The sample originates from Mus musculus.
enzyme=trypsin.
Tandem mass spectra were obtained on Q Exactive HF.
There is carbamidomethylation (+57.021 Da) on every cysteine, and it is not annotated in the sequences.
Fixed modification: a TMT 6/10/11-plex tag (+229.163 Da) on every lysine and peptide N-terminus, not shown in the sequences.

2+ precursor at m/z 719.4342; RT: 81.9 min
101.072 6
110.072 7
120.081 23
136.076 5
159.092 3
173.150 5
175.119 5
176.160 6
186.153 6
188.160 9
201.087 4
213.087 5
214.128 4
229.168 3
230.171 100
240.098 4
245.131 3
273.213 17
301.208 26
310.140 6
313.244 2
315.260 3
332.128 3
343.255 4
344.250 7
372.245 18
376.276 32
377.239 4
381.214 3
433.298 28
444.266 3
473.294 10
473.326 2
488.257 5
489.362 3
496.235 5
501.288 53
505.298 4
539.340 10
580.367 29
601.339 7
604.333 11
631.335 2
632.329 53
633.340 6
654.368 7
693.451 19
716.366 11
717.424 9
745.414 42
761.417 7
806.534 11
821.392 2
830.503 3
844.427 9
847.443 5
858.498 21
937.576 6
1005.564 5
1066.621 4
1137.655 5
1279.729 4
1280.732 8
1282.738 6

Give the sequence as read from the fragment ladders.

The uncharged mass of the precursor at m/z 719.4342 (2+) is 1436.854 Da.

Beginning at water plus a proton (19.018), read the y ions from the C-terminus:
y1 376.276: +357.258 = K(+229.16)
y2 433.298: +57.022 = G
y3 580.367: +147.069 = F
y4 693.451: +113.084 = L/I
y5 806.534: +113.083 = L/I
y6 937.576: +131.042 = M
y7 1066.621: +129.045 = E
y8 1137.655: +71.034 = A
Beyond the last y ion, up to the whole peptide (MH+): 300.21 = A with the terminal +229.16

Starting from a proton (1.007), the b series reads from the N-terminus:
b1 301.208: +300.201 = A with the terminal +229.16
b2 372.245: +71.037 = A
b3 501.288: +129.043 = E
b4 632.329: +131.041 = M
b5 745.414: +113.085 = L/I
b6 858.498: +113.084 = L/I
b7 1005.564: +147.066 = F
From the end of the b ladder to the whole peptide (MH+, less water): 414.29 = possibly G + K(+229.16)

The peptide that matches is AAEMLLFGK, with a calculated mass of 1436.847 Da. The masses do not tell L from I, so that choice is not read from the ladders.

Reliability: 0.99
Annotation: 120.081 imm. F, 201.087 internal AE, 230.171 tag ion, 245.131 internal ML, 273.213 a1+, 301.208 b1+, 332.128 internal AEM, 344.250 a2+, 372.245 b2+, 376.276 y1+, 433.298 y2+, 473.294 a3+, 501.288 b3+, 580.367 y3+, 604.333 a4+, 632.329 b4+, 693.451 y4+, 745.414 b5+, 806.534 y5+, 830.503 a6+, 858.498 b6+, 937.576 y6+, 1005.564 b7+, 1066.621 y7+, 1137.655 y8+